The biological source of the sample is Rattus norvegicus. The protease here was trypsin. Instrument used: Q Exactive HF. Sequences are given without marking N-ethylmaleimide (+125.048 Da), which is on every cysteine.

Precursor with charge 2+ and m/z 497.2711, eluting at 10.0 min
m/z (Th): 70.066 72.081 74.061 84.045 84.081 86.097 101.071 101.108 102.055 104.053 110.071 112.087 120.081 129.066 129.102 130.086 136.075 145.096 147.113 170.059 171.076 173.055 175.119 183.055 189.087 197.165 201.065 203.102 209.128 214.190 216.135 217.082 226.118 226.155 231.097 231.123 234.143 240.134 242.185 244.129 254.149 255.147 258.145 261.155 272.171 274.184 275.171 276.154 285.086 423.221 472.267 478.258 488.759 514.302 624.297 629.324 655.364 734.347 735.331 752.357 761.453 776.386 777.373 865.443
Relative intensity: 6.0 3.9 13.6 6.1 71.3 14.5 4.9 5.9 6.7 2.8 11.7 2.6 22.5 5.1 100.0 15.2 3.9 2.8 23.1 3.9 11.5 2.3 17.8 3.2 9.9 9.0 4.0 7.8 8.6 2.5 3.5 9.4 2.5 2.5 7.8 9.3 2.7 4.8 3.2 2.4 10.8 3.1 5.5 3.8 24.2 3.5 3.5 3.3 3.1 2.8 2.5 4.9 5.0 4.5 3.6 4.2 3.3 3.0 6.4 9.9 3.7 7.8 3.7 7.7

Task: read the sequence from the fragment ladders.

Neutral precursor mass: 992.528 Da, from m/z 497.2711 at charge 2+.

The y-ion series, read from the C-terminus, with a start of 19.018 (water plus a proton):
y1 147.113: +128.095 = K
y2 276.154: +129.041 = E
y3 423.221: +147.067 = F
y5 624.297: +201.076 = tentatively N + S, order unknown
y6 752.357: +128.060 = Q
y7 865.443: +113.086 = L/I
What is left from the last y ion to MH+: 128.09 = K

These steps get as far as KLQ[201.076 Da]FEK, leaving the gaps open. Each L may be isoleucine.

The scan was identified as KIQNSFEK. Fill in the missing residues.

201.076: NS, 201.075 by calculation
Its calculated mass is 992.529 Da, and the precursor gives 992.528.

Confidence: 0.99
Interpreted peaks:
mz,ion
147.113,y1
276.154,y2
423.221,y3
624.297,y5
752.357,y6
865.443,y7
242.185,b2
129.102,y1-H2O
130.086,y1-NH3
258.145,y2-H2O
734.347,y6-H2O
735.331,y6-NH3
101.108,a1
214.190,a2
488.759,precursor-NH3 2+
84.045,imm. E-H2O
84.081,imm. K-NH3
86.097,imm. L/I
101.071,imm. Q
102.055,imm. E
120.081,imm. F